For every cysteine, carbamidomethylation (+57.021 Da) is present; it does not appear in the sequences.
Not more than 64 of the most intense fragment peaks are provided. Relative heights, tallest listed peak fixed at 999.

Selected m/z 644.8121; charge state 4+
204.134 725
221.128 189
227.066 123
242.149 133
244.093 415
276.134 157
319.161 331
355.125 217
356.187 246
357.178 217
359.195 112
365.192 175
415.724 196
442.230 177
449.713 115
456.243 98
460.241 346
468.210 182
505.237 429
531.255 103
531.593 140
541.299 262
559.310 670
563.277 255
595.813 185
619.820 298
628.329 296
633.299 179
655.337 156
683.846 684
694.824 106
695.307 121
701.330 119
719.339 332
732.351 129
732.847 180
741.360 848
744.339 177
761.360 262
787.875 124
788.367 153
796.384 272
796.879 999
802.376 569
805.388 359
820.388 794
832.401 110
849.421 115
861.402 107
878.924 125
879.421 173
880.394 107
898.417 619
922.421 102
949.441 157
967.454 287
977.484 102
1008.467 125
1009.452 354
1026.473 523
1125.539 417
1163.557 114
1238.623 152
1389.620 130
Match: KTETVCTFQDGALVQHQQWDGK
Match confidence: confident
Next best: none
Chemical formula: C111H170N32O37S; Monoisotopic mass: 2575.2125 Da; Share of listed intensity explained: 80%; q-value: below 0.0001; Source protein: Fatty acid-binding protein 5 (Fabp5, Q05816); Position in protein: 82-103; Species: Mus musculus; Observed mass: 2575.219 Da; Order not shown by the fragments: K1-E3, G21-K22
Fragment assignments:
  204.134 y(2)
  242.149 int(GAL)
  244.093 int(QD)
  276.134 int(FQ)
  319.161 y(3)
  357.178 int(DGAL)
  359.195 b(3)
  365.192 int(VQH)
  442.230 b(4)-H2O
  449.713 y(7)++
  460.241 b(4)
  505.237 y(4)
  541.299 b(5)-H2O
  559.310 b(5)
  563.277 y(9)++
  619.820 y(10)++
  633.299 y(5)
  655.337 y(11)++
  683.846 y(12)++
  701.330 b(6)-H2O
  719.339 b(6)
  732.351 y(13)-H2O++
  732.847 y(13)-NH3++
  741.360 y(13)++
  744.339 y(6)-NH3
  761.360 y(6)
  796.384 y(14)-H2O++
  796.879 y(14)-NH3++
  802.376 b(7)-H2O
  805.388 y(14)++
  820.388 b(7)
  878.924 y(15)++
  879.421 y(15)++ iso1
  898.417 y(7)
  949.441 b(8)-H2O
  967.454 b(8)
  1008.467 y(8)-H2O
  1009.452 y(17)++
  1026.473 y(8)
  1125.539 y(9)
  1238.623 y(10)

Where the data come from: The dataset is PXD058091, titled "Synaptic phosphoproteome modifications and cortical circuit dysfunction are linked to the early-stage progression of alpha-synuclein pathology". The sample is from Mus musculus. Sample details: strain: C57; material: sensorimotor cortex homogenate; treatment: alpha-synuclein preformed fibrils; time: 3 months post-injection; extract: phosphopeptide enrichment (PolyMAC). The enzyme used for digestion was trypsin. How were the spectra acquired? On Orbitrap Fusion Lumos, using HCD.